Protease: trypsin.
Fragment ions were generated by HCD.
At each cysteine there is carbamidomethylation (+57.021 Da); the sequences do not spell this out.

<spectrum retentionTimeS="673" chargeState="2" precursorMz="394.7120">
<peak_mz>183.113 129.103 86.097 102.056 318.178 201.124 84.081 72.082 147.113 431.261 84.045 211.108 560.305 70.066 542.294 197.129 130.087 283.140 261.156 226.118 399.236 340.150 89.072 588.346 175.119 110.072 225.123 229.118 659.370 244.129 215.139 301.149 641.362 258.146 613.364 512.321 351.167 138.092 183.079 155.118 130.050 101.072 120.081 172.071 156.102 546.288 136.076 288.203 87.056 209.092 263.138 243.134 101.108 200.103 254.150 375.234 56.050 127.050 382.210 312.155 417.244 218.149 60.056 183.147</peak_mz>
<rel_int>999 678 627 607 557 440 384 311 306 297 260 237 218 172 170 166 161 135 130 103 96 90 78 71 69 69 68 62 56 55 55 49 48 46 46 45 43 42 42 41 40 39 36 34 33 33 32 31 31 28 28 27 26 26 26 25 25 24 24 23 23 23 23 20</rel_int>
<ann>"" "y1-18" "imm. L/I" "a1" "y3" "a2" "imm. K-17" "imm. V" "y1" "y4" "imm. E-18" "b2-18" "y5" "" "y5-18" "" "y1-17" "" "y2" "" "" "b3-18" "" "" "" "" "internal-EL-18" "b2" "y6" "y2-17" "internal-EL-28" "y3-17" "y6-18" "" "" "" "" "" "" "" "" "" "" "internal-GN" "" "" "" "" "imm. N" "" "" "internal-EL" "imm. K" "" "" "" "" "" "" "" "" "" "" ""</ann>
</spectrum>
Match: EVELGNK - 0.99
Theoretical neutral mass: 787.4076 Da
Precursor mass error: +2.4 ppm
Share of listed intensity explained: 68%
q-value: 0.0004
Measured neutral mass: 787.409 Da